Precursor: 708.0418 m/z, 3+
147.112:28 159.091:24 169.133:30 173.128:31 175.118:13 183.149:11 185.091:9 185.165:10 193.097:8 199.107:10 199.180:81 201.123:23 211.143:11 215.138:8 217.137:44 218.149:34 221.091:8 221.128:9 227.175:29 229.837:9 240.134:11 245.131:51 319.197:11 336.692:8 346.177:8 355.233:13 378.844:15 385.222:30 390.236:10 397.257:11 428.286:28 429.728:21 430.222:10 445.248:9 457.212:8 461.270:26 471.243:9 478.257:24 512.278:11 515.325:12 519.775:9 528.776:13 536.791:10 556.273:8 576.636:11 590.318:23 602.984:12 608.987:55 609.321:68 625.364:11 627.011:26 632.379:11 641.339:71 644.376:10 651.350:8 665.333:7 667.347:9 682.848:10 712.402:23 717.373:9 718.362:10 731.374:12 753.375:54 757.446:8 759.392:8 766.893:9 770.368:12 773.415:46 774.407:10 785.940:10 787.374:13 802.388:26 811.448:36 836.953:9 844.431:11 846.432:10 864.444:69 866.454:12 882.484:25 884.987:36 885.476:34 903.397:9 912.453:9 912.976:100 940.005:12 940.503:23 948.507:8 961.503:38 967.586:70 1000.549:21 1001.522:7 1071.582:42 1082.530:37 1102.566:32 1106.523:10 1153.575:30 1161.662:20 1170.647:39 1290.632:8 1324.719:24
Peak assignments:
147.112: y1 +K
218.149: y2 +A
319.197: y3 +T
390.236: y4 +A
461.270: y5 +A
590.318: y6 +E
753.375: y7 +Y
866.454: y8 +L
1082.530: y10 +DT
1153.575: y11 +A
1290.632: y12 +H
759.392: y14 2+ +VQ
864.444: y16 2+ +PL
912.976: y17 2+ +P
608.987: y17 3+
961.503: y18 2+ +P
641.339: y18 3+
201.123: b2 +LS
512.278: b10-NH3 2+
173.128: a2
632.379: int(PPPLVQ)
609.321: y17 3+ isotope
Suggested sequence: LSPPPLVQHADTLYEAATAK
Estimated confidence: confident
Next best: none close
Modified residues: none; Formula: C96H152N24O30; Monoisotopic mass: 2121.1106 Da; Mass error: -3.3 ppm; Intensity explained: 35%; From protein: NADH:ubiquinone reductase (non-electrogenic) (TGGT1_209150, S7VS32); Position in protein: 426-445; Measured neutral mass: 2121.104 Da; Order taken from the database: L1-S2, P5-L6, V7-Q8, D11-T12
Probably mixed in: QKEQFSDGVGYAWIDHLK, charge 3, m/z 707.69; its peaks: y3 397.257, y5 625.364, y6 811.448, y7 882.484, y9 1102.566

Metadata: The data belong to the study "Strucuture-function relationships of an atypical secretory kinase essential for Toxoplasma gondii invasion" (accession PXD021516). Species sampled: Toxoplasma gondii GT1. The proteins were cleaved with trypsin. The spectra were recorded on Q Exactive Plus.